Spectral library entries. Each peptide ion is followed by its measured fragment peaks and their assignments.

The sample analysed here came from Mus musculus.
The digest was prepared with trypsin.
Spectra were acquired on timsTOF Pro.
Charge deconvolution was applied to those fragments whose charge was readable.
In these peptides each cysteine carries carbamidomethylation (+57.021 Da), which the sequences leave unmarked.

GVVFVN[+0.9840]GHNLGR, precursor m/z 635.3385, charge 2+
215.119 11
219.145 28
256.163 28 b3
346.215 19 int(VVF)
375.240 27 a4
376.175 10 y7-NH3++
403.235 13 b4
404.234 17
407.129 16
424.154 21 int(N[+0.9840]GHN)
434.702 11
459.268 60 y4
461.248 12
520.217 14
537.239 19
596.323 57 y5
601.272 16
637.322 27
653.345 301 y6
722.371 24
724.357 25
750.369 13
751.348 96 y7-NH3
768.374 999 y7
789.391 12
849.431 21
850.416 25 y8-NH3
867.442 648 y8
877.435 18
996.492 52
1014.517 488 y9
1095.558 22 b11
1113.581 119 y10
Assignment confidence: 99%

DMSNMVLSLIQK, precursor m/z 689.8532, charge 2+
200.082 36
219.077 39 a2
247.073 118 b2
257.156 70
258.144 34 y2-NH3
275.171 45 y2
276.173 50
316.097 144 b3-H2O
333.119 77 int(MSN)
334.102 95 b3
346.141 26
350.088 34
354.113 27
385.112 49
388.250 174 y3
395.268 28
405.755 32
411.214 29
415.166 30
426.138 32
430.135 106 b4-H2O
441.155 29
448.149 136 b4
486.160 105
501.339 96 y4
502.191 44
527.265 45
529.204 40
534.161 36
555.348 51
561.178 64 b5-H2O
571.343 75 y5-NH3
579.189 182 b5
588.372 447 y5
614.290 43
616.284 42
622.324 30
639.390 53
640.337 45
643.222 35
643.927 30
658.358 44
678.258 68 b6
701.453 999 y6
710.356 39
728.377 80
775.865 31
790.918 29
791.340 27 b7
800.523 718 y7
805.423 34
811.510 31
812.421 26
860.357 29 b8-H2O
931.563 344 y8
934.555 40
969.578 26
1000.504 28
1028.565 36
1045.609 144 y9
1115.624 45 y10-NH3
1132.640 263 y10
1362.697 101
1582.794 36
Assignment confidence: 99%

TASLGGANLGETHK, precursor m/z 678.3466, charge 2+
240.132 44
243.110 47
255.106 36
259.145 39
260.122 67 b3
314.122 28
330.182 31
339.198 29
361.155 35
363.161 31
368.193 33 y3-NH3
385.221 143 y3
410.178 45
412.214 58 b5-H2O
431.225 55
442.226 35
443.186 31
446.197 37
457.237 35
478.250 37
492.242 37 y10++
492.741 46
496.258 30 y4-H2O
514.253 92 y4
540.272 90 b7-H2O
558.285 35 b7
565.773 38
570.286 56
571.280 190 y5
584.296 40
592.300 231 y12++
592.788 43
593.818 35
619.822 38
627.818 48 y13++
641.278 35
656.336 36
660.838 35
669.912 38
684.363 192 y6
728.416 30
781.392 162 y7-NH3
786.404 33
798.410 270 y7
806.425 30
819.378 77
849.679 35
855.396 45
856.445 33
869.453 122 y8
926.466 445 y9
955.436 29
965.481 66 y10-H2O
966.462 74 y10-NH3
983.489 999 y10
994.488 43
1038.493 90
1078.563 43 y11-H2O
1097.575 189
1183.612 142 y12
1185.629 38
1209.589 34 b13
1337.677 328
1355.695 420
Assignment confidence: 99%

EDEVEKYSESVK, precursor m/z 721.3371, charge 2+
199.064 12
245.075 17 b2
315.208 12 y3-H2O
328.113 12
333.209 12 y3
344.152 11
345.184 15
362.130 12
368.138 11
374.117 52 b3
403.179 21 int(SESV)
421.220 18
427.177 24
445.192 12 a4
455.170 15 b4-H2O
462.224 12
462.247 11 y4
468.231 19
473.184 47 b4
490.224 13
503.163 11
530.221 17
531.274 11 y5-H2O
549.284 65 y5
556.229 12
558.730 11
562.723 13
590.295 28 y10-H2O++
590.816 12
599.297 42 y10++
599.809 25
602.235 37 b5
656.816 49 y11++
660.829 15
662.813 17
667.288 14
667.390 14
683.077 20
692.885 18
703.814 18
713.352 141
713.837 14
723.404 12
730.328 15 b6
764.366 20
781.408 16
805.369 11
824.418 13
840.449 148 y7
842.436 14
875.378 24 b7-H2O
893.388 36 b7
921.332 25
953.491 16
969.484 139 y8
971.493 12
979.482 13
980.428 14 b8
1045.485 17
1069.545 35
1070.582 11
1092.459 17
1423.657 345
1441.669 999 precursor
Assignment confidence: 99%